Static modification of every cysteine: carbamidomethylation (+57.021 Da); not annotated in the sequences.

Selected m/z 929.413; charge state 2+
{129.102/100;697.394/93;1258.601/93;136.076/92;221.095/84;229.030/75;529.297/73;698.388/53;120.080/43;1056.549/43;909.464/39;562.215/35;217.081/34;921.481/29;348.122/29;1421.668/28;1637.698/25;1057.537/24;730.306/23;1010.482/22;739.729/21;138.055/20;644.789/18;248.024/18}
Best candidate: KLSAEPAPDFSDYSEMA (prob. 0.90)
Modifications: none
Share of listed intensity explained: 62%
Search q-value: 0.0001
Organism: Homo sapiens
Neutral mass: 1856.811 Da
Order not shown by the fragments: K1-E5, P6-A7, P8-D9, S11-D12, S14-E15, M16-A17
Assignments:
- 120.080: imm. F
- 136.076: imm. Y
- 217.081: int. SE
- 221.095: y2+
- 348.122: int. SEM
- 529.297: b5+
- 562.215: int. PDFSD
- 697.394: b7+
- 909.464: b9+
- 1056.549: b10+
- 1258.601: b12+
- 1421.668: b13+

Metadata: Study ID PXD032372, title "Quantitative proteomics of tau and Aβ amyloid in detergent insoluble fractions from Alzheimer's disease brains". Species of origin: Homo sapiens. Experimental condition: material: frontal cortex; clinical group: Alzheimer's disease. Protein digestion was performed with Lys-N. The fragmentation method was HCD, and the measurements were made on Orbitrap Eclipse.